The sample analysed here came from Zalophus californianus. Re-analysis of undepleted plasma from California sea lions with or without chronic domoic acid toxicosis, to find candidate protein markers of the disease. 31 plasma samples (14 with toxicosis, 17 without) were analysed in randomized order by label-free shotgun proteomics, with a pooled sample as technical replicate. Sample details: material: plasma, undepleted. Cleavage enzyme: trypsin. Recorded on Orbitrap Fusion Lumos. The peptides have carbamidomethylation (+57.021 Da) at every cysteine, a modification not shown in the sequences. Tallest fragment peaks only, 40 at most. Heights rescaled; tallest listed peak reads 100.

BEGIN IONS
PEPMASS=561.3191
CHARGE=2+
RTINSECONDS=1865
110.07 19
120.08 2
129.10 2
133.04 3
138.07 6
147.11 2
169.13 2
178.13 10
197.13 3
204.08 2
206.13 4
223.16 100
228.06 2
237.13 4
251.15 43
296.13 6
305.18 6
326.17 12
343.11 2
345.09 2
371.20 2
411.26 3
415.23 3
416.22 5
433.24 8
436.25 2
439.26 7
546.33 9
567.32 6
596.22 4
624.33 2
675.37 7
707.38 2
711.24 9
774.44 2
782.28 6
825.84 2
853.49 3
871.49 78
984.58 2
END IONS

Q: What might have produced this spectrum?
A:
1) HIPVEIQGTK | 0.99

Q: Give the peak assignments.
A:
110.07: imm(H)
129.10: y1-H2O
147.11: y1
169.13: int(PV-CO)
197.13: int(PV)
223.16: a2
251.15: b2
305.18: y3
326.17: int(PVE)
371.20: int(EIQ)
415.23: y4-H2O
416.22: y4-NH3
433.24: y4
436.25: y8 2+
439.26: int(IPVE)
546.33: y5
567.32: int(PVEIQ)
624.33: int(PVEIQG)
675.37: y6
774.44: y7
853.49: y8-H2O
871.49: y8
984.58: y9

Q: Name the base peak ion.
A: m/z 223.16 is due to a2, that is, the first 2 residues (HI), charge 1+, minus CO.

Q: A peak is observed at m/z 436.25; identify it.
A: The annotation at m/z 436.25 is y8 2+, which stands for the last 8 residues (PVEIQGTK), charge 2+.